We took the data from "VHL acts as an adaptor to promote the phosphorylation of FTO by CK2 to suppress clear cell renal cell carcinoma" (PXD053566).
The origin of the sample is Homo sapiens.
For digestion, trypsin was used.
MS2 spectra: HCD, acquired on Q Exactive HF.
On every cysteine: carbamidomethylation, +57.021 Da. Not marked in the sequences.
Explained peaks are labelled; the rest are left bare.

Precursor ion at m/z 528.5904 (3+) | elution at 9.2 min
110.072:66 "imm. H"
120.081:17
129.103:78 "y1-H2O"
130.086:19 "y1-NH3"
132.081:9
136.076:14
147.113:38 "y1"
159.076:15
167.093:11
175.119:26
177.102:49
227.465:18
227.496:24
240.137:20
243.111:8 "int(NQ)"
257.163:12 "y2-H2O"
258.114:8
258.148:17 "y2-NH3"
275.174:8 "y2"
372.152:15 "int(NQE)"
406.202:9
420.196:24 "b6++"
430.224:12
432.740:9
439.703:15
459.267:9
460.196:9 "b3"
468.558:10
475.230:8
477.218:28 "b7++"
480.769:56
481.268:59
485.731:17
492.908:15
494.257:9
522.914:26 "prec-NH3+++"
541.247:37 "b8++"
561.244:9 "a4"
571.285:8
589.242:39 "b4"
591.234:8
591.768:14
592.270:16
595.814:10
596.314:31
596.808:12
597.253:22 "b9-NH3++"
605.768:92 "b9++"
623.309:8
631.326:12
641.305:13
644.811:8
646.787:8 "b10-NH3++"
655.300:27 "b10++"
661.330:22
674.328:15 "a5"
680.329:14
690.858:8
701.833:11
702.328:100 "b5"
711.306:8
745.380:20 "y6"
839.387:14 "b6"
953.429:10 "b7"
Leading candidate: [Carbamyl]-RMEELHNQEVQK (0.75) or something else (0.25)
Neutral mass: 1582.749 Da